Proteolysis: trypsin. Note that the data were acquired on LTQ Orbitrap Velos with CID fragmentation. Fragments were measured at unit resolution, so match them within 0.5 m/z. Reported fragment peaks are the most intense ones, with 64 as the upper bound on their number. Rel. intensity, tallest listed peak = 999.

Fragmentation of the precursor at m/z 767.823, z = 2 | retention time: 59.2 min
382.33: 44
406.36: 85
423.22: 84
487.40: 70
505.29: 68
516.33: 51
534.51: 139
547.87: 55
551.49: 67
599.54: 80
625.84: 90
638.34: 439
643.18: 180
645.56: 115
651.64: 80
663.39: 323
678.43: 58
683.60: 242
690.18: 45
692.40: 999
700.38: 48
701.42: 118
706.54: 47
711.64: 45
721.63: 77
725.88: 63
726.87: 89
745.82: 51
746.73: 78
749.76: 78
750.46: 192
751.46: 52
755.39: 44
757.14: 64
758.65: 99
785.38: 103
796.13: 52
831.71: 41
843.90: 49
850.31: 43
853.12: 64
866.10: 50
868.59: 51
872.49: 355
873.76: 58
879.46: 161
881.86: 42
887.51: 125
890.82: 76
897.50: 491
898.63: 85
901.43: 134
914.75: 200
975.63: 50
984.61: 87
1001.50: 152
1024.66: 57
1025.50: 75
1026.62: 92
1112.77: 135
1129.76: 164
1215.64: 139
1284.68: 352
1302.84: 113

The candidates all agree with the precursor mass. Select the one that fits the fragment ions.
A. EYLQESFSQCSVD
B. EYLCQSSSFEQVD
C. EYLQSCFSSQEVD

(A)
b and y ions matched in the spectrum: 16 for A, 5 for B and 6 for C.

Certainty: 99%
Assigned peaks:
- y4, 423.22
- y6, 638.34
- y7, 785.38
- y8, 872.49
- y9, 1001.50
- y10, 1129.76
- b3, 406.36
- b4, 534.51
- b5, 663.39
- b6, 750.46
- b7, 897.50
- b8, 984.61
- b10, 1215.64
- b4-H2O, 516.33
- b7-H2O, 879.46
- b11-H2O, 1284.68
- b6 13C, 751.46
- b7 13C, 898.63